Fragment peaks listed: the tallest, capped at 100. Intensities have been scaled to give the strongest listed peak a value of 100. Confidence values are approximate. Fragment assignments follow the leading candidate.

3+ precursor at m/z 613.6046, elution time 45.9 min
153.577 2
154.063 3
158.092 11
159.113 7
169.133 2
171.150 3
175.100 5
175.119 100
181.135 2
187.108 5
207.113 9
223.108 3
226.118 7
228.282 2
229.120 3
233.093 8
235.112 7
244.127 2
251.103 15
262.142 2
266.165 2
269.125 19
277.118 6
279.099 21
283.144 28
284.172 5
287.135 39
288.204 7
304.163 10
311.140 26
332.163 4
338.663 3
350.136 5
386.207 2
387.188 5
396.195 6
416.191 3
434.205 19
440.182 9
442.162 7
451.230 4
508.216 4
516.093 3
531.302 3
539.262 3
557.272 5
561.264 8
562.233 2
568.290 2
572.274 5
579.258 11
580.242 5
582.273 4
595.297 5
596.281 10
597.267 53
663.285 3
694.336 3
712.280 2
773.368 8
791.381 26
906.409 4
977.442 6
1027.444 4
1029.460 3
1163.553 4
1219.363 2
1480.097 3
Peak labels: 284.172 y2 | 557.272 y5 | 694.336 y6 | 791.381 y7 | 396.195 y7^2 | 906.409 y8 | 977.442 y9 | 1163.553 y11 | 582.273 y11^2 | 279.099 b2 | 442.162 b3 | 539.262 y5-H2O | 338.663 y6-H2O^2 | 773.368 y7-H2O | 387.188 y7-H2O^2 | 251.103 a2
First choice: YDYAYSVADPHTGDHK
Match probability: 99%
PTMs: none | Molecular formula: C82H111N21O28 | Precursor mass error: +0.7 ppm | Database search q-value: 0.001 | Protein's organism: Bombyx mori

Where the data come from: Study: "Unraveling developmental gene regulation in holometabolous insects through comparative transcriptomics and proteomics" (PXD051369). Organism of origin: Bombyx mori. Experimental condition: material: whole animal; time: pupa, day 3 post-pupation; stage: pupa. The proteins were cleaved with trypsin. Fragmentation was carried out by HCD, with Orbitrap Exploris 480 as the instrument.